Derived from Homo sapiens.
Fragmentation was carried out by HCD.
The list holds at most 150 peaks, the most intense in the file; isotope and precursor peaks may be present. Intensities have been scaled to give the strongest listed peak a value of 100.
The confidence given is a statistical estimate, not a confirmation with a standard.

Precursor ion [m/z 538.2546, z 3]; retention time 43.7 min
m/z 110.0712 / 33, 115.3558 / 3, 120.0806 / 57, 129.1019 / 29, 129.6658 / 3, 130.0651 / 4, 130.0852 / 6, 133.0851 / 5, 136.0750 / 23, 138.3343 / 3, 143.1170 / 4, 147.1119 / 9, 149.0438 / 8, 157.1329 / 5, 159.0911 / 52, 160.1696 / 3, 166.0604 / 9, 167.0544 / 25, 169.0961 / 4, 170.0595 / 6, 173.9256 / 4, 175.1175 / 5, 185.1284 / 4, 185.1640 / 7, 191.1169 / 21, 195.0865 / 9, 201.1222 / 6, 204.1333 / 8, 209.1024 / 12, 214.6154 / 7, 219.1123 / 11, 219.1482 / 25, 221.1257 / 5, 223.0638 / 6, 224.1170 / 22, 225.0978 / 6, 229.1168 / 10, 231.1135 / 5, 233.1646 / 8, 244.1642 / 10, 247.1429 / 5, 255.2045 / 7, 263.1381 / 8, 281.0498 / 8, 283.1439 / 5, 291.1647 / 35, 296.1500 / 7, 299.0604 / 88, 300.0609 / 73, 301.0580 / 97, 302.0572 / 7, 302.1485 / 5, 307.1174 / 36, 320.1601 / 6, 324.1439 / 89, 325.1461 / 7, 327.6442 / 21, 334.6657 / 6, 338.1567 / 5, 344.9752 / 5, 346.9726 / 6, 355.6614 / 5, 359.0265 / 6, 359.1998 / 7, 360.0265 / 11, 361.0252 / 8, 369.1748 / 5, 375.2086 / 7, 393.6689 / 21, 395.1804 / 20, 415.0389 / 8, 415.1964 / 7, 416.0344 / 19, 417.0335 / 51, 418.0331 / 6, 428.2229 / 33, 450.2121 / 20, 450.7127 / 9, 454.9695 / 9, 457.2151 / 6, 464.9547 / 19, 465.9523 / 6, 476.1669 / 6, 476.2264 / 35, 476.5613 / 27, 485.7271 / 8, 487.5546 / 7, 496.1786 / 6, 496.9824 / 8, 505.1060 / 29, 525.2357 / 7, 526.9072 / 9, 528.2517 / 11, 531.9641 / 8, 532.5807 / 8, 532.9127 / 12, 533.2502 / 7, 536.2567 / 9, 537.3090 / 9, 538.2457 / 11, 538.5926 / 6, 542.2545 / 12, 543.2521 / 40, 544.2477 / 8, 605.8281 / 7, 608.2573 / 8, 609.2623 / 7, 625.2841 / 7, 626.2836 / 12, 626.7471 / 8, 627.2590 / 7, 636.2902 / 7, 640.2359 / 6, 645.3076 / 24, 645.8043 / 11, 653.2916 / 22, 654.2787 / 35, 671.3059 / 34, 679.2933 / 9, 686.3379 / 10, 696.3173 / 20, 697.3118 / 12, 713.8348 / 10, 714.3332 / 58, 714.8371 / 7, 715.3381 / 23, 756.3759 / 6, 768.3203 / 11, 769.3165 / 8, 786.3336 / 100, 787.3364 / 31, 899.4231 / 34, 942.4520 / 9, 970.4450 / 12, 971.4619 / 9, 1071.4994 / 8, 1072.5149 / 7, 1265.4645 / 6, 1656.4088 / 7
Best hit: WHAFTALDQDHSGK [very high]
Modifications: none
Theoretical neutral mass: 1611.7430 Da
Precursor error: -0.6 ppm
Bond coverage: 13 of 13
Protein: Switch-associated protein 70 (SWAP70, Q9UH65)
Residues: 13-26
Observed mass: 1611.742 Da
Residues the ladder does not order: none
Marked peaks:
110.0712 → H immonium
120.0806 → F immonium
129.1019 → y(1)-H2O
130.0852 → y(1)-NH3
147.1119 → y(1)
157.1329 → internal AL-CO
159.0911 → W immonium
185.1284 → internal AL
191.1169 → internal AF-CO
201.1222 → internal LD-CO
204.1333 → y(2)
209.1024 → internal HA
214.6154 → y(4)(2+)
219.1123 → internal AF
225.0978 → internal HS
229.1168 → internal LD
291.1647 → y(3)
296.1500 → a(2)
302.1485 → internal AFT-H2O
320.1601 → internal AFT
324.1439 → b(2)
325.1461 → b(2) isotope
327.6442 → y(6)-NH3(2+)
393.6689 → y(7)(2+)
395.1804 → b(3)
428.2229 → y(4)
450.2121 → y(8)(2+)
450.7127 → y(8)(2+) isotope
457.2151 → internal HAFT
476.2264 → y(13)(3+)
476.5613 → y(13)(3+) isotope
485.7271 → y(9)(2+)
496.1786 → internal DQDH
525.2357 → y(5)-H2O
532.5807 → parent-NH3(3+)
532.9127 → parent-NH3(3+) isotope
533.2502 → parent-NH3(3+) 2nd isotope
536.2567 → y(10)(2+)
542.2545 → b(4)
543.2521 → y(5)
625.2841 → b(5)-H2O
645.3076 → y(12)(2+)
645.8043 → y(12)(2+) isotope
653.2916 → y(6)-H2O
654.2787 → y(6)-NH3
671.3059 → y(6)
686.3379 → a(6)
696.3173 → b(6)-H2O
713.8348 → y(13)(2+)
714.3332 → b(6)
715.3381 → b(6) isotope
768.3203 → y(7)-H2O
769.3165 → y(7)-H2O isotope
786.3336 → y(7)
787.3364 → y(7) isotope
899.4231 → y(8)
970.4450 → y(9)
1071.4994 → y(10)